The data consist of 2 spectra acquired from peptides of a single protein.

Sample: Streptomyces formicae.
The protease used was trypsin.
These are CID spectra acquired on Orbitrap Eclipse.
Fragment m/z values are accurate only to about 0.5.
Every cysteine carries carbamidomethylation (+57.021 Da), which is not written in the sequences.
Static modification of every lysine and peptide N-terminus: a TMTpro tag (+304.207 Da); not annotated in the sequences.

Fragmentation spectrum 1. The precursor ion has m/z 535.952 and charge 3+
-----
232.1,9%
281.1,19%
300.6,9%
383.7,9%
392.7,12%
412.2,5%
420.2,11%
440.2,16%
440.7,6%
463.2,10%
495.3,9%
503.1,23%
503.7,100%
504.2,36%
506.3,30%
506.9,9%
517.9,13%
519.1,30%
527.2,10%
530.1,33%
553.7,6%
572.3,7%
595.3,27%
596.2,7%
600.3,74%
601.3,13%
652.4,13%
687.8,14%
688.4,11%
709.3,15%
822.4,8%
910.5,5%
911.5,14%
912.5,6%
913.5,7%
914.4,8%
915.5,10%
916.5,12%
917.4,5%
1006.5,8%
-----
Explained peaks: 232.1 y_2 | 300.6 b_3++ | 392.7 b_5++ | 412.2 y_7++ | 440.2 b_6-H2O++ | 463.2 b_2 | 503.7 y_9++ | 506.3 b_7++ | 530.1 precursor-H2O+++ | 595.3 y_5 | 596.2 y_5 isotope | 600.3 b_3 | 601.3 b_3 isotope | 687.8 b_10++ | 709.3 y_6 | 822.4 y_7 | 1006.5 y_9
Possible identities:
1) SAHPSLNPHEGR | 0.99

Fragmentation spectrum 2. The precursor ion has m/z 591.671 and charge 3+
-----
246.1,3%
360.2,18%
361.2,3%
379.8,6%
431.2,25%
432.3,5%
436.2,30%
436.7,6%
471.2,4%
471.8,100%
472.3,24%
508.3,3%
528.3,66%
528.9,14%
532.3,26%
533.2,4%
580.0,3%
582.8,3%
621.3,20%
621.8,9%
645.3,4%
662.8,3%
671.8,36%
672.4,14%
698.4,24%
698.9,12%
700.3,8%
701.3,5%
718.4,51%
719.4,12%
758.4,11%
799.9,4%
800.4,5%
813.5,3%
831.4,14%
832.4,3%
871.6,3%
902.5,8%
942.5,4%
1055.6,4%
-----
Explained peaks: 246.1 y_2 | 360.2 y_3 | 361.2 y_3 isotope | 431.2 y_4 | 432.3 y_4 isotope | 436.2 b_6++ | 471.8 b_7++ | 508.3 y_9++ | 528.3 b_8++ | 532.3 y_5 | 533.2 y_5 isotope | 621.3 b_9++ | 645.3 b_4 | 671.8 b_10++ | 698.4 b_11-H2O++ | 700.3 y_6-H2O | 718.4 y_6 | 719.4 y_6 isotope | 758.4 b_5 | 799.9 b_13++ | 813.5 y_7-H2O | 831.4 y_7 | 832.4 y_7 isotope | 871.6 b_6 | 902.5 y_8 | 942.5 b_7 | 1055.6 b_8
Possible identities:
1) GDPALIALWTANAR | 0.99

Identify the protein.
Peptidase M20 domain-containing protein 2 (KY5_3422c, A0A291Q9G8).

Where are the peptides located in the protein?
SAHPSLNPHEGR (183-194), GDPALIALWTANAR (288-301).

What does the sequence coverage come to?
A total of 26 of 386 residues (7%).